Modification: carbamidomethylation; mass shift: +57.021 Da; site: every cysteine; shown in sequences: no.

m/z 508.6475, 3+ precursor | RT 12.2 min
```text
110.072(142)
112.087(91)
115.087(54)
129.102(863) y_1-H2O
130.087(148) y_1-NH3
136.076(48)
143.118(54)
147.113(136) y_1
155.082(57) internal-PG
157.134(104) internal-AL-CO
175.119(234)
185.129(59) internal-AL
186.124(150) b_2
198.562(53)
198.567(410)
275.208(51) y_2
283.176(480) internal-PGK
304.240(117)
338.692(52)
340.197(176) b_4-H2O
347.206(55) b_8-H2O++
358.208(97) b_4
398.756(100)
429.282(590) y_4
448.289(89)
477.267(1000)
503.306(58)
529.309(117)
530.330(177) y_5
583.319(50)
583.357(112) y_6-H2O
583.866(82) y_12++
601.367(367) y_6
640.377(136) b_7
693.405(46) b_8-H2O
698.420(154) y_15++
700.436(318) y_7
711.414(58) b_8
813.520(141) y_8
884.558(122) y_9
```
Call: KGATPGKALVATPGKK
Est. probability: 0.99
Modifications: none | Elemental formula: C68H122N20O19 | Theoretical neutral mass: 1522.9195 Da | Precursor mass error: +0.8 ppm | Cleavages seen: 11 of 15 | Protein match: Nucleolin (NCL, P19338) | Location: 110-125 | Species: Homo sapiens | Neutral mass: 1522.921 Da

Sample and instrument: Source organism: Homo sapiens. Sample details: strain: HEK293; material: cells; fraction: 08. The proteins were cleaved with trypsin. MS2 fragmentation method: HCD.